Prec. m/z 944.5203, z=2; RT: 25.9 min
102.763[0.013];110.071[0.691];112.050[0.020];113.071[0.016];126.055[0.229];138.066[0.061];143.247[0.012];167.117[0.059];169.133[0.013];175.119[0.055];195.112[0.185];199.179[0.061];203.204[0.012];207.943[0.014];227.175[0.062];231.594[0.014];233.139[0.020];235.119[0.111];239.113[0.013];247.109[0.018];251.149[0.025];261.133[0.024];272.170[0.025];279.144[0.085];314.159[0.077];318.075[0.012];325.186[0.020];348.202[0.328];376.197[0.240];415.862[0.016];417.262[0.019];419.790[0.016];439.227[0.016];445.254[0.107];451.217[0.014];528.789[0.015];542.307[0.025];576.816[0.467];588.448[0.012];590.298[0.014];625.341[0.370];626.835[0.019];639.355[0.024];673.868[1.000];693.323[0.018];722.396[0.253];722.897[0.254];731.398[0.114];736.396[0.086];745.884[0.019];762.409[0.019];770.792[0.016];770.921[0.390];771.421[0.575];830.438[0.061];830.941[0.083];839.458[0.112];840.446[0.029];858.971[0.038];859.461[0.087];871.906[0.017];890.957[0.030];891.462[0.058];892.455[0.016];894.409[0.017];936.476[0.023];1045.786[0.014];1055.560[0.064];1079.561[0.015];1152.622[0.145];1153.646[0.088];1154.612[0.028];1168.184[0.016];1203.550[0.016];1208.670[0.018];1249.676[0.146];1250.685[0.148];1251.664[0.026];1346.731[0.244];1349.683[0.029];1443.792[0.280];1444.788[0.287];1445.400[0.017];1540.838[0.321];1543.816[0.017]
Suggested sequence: PLHPPPPPPVQPPQHPR
Confidence: confident, 99%
Modifications: none
Molecular formula: C89H134N26O20
Theoretical neutral mass: 1887.0268 Da
Mass error: -0.4 ppm
Share of listed intensity explained: 77%
Backbone bonds with an ion: 9 of 16
Source protein: Apoptotic chromatin condensation inducer in the nucleus (ACIN1, Q9UKV3)
Residues: 1116-1132
Taxon: Homo sapiens
Neutral mass: 1887.026 Da
Residues whose order the peaks leave open: P1-L2, P8-Q11, P12-H15
Marked peaks: imm(H) at 110.071; int(PP-CO) at 167.117; y1 at 175.119; int(PP) at 195.112; int(HP) at 235.119; int(LH) at 251.149; y2 at 272.170; int(PVQ) at 325.186; b3 at 348.202; a4 at 417.262; b4 at 445.254; b5 at 542.307; y10^2 at 576.816; y11^2 at 625.341; b6 at 639.355; y12^2 at 673.868; y13^2 at 722.396; y13^2 iso1 at 722.897; y6 at 731.398; y14-NH3^2 at 762.409; y14^2 at 770.921; y14^2 iso1 at 771.421; y15-NH3^2 at 830.941; y15^2 at 839.458; y10 at 1152.622; y11 at 1249.676; y11 iso1 at 1250.685; y12 at 1346.731; y13 at 1443.792; y13 iso1 at 1444.788; y14 at 1540.838

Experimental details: The sample was sourced from Homo sapiens. Chromosome-centric human proteome profiling (chromosomes 1, 8 and 20) of two hepatocellular carcinoma cell lines, MHCC97H and HCCLM3. Each cell line lysate was digested, fractionated into 24 reversed-phase fractions and analysed in two technical replicates. Sample conditions: run type: fraction series; strain: MHCC97H; material: cells; health: hepatocellular carcinoma; method: Q Exactive, data-dependent LC-MS/MS. The method of fragmentation was HCD.